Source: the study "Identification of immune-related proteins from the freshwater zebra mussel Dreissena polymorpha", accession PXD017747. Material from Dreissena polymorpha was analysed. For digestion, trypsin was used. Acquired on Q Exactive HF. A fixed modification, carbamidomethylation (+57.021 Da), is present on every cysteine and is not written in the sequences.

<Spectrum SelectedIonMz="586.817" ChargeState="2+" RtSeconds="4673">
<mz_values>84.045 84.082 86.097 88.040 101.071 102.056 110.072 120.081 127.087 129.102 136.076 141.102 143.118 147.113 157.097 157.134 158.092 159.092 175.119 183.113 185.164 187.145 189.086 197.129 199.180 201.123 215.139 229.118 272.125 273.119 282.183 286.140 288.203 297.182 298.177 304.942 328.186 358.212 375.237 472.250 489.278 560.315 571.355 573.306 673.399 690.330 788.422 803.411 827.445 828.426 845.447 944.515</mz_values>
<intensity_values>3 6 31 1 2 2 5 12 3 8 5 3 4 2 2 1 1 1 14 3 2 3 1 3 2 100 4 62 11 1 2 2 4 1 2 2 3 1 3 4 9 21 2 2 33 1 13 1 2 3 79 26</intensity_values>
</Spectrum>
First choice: DLVGDLANSIR (secure)
Modified residues: none
Elemental formula: C49H85N15O18
Explained intensity: 84%
Bonds covered: 9 of 10
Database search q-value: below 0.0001
Protein match: alpha-L-fucosidase (DPMN_005268, A0A9D4MPY1)
Annotation: {"86.097": "imm(L/I)", "88.040": "a1", "129.102": "int VG-CO", "157.097": "int VG", "158.092": "y1-NH3", "175.119": "y1", "201.123": "a2", "229.118": "b2", "272.125": "int VGD", "273.119": "int ANS", "286.140": "int GDL", "288.203": "y2", "328.186": "b3", "358.212": "y3-NH3", "375.237": "y3", "472.250": "y4-NH3", "489.278": "y4", "560.315": "y5", "673.399": "y6", "788.422": "y7", "828.426": "y8-NH3", "845.447": "y8", "944.515": "y9"}